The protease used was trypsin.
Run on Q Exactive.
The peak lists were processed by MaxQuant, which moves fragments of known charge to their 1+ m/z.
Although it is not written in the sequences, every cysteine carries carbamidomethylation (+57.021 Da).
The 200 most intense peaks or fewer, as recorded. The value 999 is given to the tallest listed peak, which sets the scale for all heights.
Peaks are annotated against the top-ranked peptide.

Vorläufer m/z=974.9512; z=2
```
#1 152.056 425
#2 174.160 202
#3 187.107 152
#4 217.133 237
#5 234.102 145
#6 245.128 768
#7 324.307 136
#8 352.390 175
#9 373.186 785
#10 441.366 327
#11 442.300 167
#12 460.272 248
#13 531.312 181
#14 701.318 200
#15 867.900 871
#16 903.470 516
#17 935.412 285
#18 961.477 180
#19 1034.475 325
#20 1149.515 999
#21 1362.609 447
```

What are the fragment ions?
460.27 y_4; 531.31 y_5 +A; 935.41 y_8 +CDE; 1034.48 y_9 +V; 1149.52 y_10 +D; 1362.61 y_12 +NV; 867.90 y_15(2+) +PFQ; 701.32 b_6; 187.11 a_2; 217.13 int. PF-28; 245.13 int. PF; 373.19 int. PFQ

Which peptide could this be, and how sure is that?
DVPFQNVDVCDEAALEK
Match confidence: secure